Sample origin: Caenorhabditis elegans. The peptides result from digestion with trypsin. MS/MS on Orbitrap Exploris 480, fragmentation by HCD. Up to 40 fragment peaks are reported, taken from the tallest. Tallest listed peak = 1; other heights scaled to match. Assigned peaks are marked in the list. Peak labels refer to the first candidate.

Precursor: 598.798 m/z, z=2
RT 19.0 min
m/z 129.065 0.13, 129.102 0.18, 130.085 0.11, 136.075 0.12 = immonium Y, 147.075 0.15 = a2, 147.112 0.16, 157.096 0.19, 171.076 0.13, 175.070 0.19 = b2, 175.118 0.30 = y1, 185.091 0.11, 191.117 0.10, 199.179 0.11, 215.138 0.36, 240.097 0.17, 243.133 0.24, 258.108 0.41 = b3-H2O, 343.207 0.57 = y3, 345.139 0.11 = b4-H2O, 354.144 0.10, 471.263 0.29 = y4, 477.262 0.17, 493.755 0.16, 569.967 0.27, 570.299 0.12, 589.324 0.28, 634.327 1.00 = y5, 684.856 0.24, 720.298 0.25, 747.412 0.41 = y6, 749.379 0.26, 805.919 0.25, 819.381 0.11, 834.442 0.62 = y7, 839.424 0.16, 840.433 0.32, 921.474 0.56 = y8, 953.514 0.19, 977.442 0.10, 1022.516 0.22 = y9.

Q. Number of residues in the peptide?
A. The peptide has 11 residues.

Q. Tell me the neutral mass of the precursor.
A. Multiplying (m/z − 1.00728) by 2 gives a neutral mass of 1195.581 Da.

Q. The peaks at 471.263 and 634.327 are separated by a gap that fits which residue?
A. The two peaks differ by 163.064; this matches tyrosine (Y), residue mass 163.063.

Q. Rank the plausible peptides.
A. SSTSSLYQPAR
Certainty: 0.99
Not ruled out: none close

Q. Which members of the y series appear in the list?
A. y1, y3, y4, y5, y6, y7, y8 and y9.

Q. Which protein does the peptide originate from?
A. Beta-catenin-like protein 1 N-terminal domain-containing protein (ctnb-1, P91401), residues 12 to 22.

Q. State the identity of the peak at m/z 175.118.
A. You are looking at y1 at m/z 175.118, which corresponds to the last residue (R), charge 1+.